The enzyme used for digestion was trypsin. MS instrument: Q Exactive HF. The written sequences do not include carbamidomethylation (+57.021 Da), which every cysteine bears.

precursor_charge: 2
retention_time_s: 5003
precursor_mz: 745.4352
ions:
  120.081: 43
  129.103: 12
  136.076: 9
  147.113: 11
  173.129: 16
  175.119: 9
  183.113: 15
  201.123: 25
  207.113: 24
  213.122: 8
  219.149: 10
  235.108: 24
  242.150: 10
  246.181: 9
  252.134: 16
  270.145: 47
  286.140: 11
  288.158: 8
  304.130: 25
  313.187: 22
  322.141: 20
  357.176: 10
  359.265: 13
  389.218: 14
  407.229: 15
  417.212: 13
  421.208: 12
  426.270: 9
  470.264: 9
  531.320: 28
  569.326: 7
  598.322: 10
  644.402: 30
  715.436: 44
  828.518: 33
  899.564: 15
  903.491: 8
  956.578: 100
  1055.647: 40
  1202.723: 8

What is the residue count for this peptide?
Residues: 15.

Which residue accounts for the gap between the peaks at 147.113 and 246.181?
Difference 99.068, in line with valine (V) (residue mass 99.068).

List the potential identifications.
LSSFVGAIAIGDLVK
Est. probability: 99%

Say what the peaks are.
956.58 (y10) | 270.15 (b3-18) | 715.44 (y7) | 120.08 (F immonium) | 1055.65 (y11) | 828.52 (y8) | 644.40 (y6) | 531.32 (y5) | 304.13 (internal SSF-18) | 201.12 (b2) | 235.11 (internal SF) | 207.11 (internal SF-28) | 313.19 (internal GAIA) | 322.14 (internal SSF) | 173.13 (a2) | 183.11 (b2-18) | 899.56 (y9) | 417.21 (b4-18) | 359.27 (y3) | 129.10 (y1-18) | 421.21 (internal SSFV) | 147.11 (y1) | 286.14 (internal IGD) | 357.18 (internal AIGD) | 242.15 (internal GAI) | 246.18 (y2) | 1202.72 (y12) | 288.16 (b3)

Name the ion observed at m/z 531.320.
You are looking at y5 at m/z 531.320, which corresponds to the last 5 residues (GDLVK), charge 1+.

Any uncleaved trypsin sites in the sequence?
The peptide contains none.

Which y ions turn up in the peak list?
y1, y2, y3, y5, y6, y7, y8, y9, y10, y11 and y12.

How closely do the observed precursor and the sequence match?
Compared with the calculated m/z (745.4349), the error amounts to +0.4 ppm.